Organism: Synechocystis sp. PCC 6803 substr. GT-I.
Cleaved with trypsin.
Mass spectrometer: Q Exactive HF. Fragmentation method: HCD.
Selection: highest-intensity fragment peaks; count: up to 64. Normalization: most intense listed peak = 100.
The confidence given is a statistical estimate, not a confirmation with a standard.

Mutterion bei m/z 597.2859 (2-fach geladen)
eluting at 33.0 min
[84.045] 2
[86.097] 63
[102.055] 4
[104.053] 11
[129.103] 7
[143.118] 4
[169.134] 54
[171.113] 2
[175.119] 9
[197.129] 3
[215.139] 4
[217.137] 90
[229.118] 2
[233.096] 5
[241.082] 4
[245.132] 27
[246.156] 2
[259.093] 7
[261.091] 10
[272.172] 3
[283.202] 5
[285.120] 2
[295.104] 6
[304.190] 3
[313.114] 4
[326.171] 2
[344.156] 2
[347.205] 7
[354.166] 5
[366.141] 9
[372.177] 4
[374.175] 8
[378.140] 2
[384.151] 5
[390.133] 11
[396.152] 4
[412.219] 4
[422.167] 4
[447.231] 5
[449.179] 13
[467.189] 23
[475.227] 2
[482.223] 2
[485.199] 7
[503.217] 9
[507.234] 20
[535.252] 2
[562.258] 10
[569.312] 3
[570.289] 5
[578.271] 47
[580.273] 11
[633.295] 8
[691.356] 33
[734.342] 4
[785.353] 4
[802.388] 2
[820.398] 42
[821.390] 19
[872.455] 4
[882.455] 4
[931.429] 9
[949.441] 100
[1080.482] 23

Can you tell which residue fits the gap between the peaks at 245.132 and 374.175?
A difference of 129.043 is observed; it matches glutamate (E), residue mass 129.043.

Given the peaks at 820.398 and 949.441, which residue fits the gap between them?
The observed gap, 129.043, agrees with the residue mass of glutamate (E), 129.043.

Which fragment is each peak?
175.119 (y1 +R) | 246.156 (y2 +A) | 347.205 (y3 +T) | 507.234 (y4 +C(cam)) | 578.271 (y5 +A) | 691.356 (y6 +L) | 820.398 (y7 +E) | 949.441 (y8 +E) | 475.227 (y8 2+) | 1080.482 (y9 +M) | 245.132 (b2 +IM) | 374.175 (b3 +E) | 503.217 (b4 +E) | 802.388 (y7-H2O) | 931.429 (y8-H2O) | 217.137 (a2) | 233.096 (internal ME-CO) | 241.082 (internal EE-H2O) | 259.093 (internal EE) | 261.091 (internal ME) | 354.166 (internal EEL-H2O) | 372.177 (internal EEL) | 390.133 (internal MEE) | 84.045 (imm E-H2O) | 86.097 (imm L/I) | 102.055 (imm E) | 104.053 (imm M)

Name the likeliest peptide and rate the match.
IMEELAC(cam)TAR
Est. probability: 0.99